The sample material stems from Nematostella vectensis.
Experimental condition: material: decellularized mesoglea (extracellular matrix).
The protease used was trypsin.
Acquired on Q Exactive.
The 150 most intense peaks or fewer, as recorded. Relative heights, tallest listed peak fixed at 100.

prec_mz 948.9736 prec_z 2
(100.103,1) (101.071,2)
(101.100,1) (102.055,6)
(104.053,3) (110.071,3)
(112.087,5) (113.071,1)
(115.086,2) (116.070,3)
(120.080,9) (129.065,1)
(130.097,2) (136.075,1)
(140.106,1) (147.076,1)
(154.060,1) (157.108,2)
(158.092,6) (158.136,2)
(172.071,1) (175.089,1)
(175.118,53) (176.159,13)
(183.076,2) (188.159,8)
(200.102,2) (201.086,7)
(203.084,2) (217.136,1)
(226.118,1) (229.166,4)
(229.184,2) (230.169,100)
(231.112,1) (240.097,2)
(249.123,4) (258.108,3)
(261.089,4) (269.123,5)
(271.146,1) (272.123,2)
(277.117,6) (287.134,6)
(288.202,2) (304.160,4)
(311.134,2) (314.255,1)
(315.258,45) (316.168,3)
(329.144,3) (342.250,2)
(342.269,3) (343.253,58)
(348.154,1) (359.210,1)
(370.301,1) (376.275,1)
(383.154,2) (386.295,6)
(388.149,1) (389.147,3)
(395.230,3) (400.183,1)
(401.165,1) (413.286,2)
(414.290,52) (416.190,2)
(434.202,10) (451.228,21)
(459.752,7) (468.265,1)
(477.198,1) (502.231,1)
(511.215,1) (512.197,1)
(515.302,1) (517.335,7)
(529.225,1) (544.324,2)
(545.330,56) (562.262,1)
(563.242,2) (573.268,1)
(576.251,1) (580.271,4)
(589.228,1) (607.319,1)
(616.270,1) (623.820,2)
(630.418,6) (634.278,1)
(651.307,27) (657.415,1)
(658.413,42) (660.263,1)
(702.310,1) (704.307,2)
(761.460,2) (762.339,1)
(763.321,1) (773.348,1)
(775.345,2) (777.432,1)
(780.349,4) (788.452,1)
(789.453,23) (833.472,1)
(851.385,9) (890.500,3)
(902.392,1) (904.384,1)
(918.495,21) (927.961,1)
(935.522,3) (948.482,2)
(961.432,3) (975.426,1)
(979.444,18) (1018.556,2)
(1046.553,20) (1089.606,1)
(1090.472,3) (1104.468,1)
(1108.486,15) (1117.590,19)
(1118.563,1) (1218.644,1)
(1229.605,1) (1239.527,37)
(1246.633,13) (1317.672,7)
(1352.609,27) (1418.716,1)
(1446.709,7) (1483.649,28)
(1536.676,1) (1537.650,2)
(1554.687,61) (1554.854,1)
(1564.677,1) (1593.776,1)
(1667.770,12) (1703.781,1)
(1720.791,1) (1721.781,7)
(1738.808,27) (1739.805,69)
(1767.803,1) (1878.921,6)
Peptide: [+229.1629]-IAMIMEQAEAEFER, probability 99%
Modifications: a TMT 6/10/11-plex tag on the N-terminus
Formula: C79[13C]4H134N19[15N]O26S2
Theoretical neutral mass: 1895.9324 Da
Bond coverage: 13 of 13
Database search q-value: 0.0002
Stretches of unproven order: none
Fragment assignments: 101.07: immonium Q, 102.06: immonium E, 104.05: immonium M, 112.09: immonium R-NH3, 120.08: immonium F, 157.11: y(1)-H2O, 158.09: y(1)-NH3, 175.09: internal AM-CO, 175.12: y(1), 183.08: internal AE-H2O, 200.10: internal QA, 201.09: internal AE, 203.08: internal AM, 230.17: intact tag, 240.10: internal EQ-H2O, 249.12: internal EF-CO, 258.11: internal EQ, 261.09: internal ME, 272.12: internal AEA, 277.12: internal EF, 287.13: y(2)-NH3, 304.16: y(2), 311.13: internal EQA-H2O, 315.26: a(1), 316.17: internal AMI, 329.14: internal EQA, 343.25: b(1), 348.15: internal AEF, 386.30: a(2), 389.15: internal MEQ, 400.18: internal QAEA, 401.17: internal AEAE, 414.29: b(2), 434.20: y(3)-NH3, 451.23: y(3), 477.20: internal EAEF, 502.23: internal IMEQ, 517.34: a(3), 545.33: b(3), 562.26: y(4)-H2O, 563.24: y(4)-NH3, 580.27: y(4), 630.42: a(4), 634.28: y(5)-NH3, 651.31: y(5), 658.41: b(4), 761.46: a(5), 762.34: y(6)-H2O, 763.32: y(6)-NH3, 780.35: y(6), 789.45: b(5), 851.39: y(7), 890.50: a(6), 918.50: b(6), 961.43: y(8)-H2O, 979.44: y(8), 1018.56: a(7), 1046.55: b(7), 1090.47: y(9)-H2O, 1108.49: y(9), 1117.59: b(8), 1218.64: a(9), 1229.61: b(9)-NH3, 1239.53: y(10), 1246.63: b(9), 1317.67: b(10), 1352.61: y(11), 1418.72: a(11), 1446.71: b(11), 1483.65: y(12), 1536.68: y(13)-H2O, 1537.65: y(13)-NH3, 1554.69: y(13), 1593.78: b(12)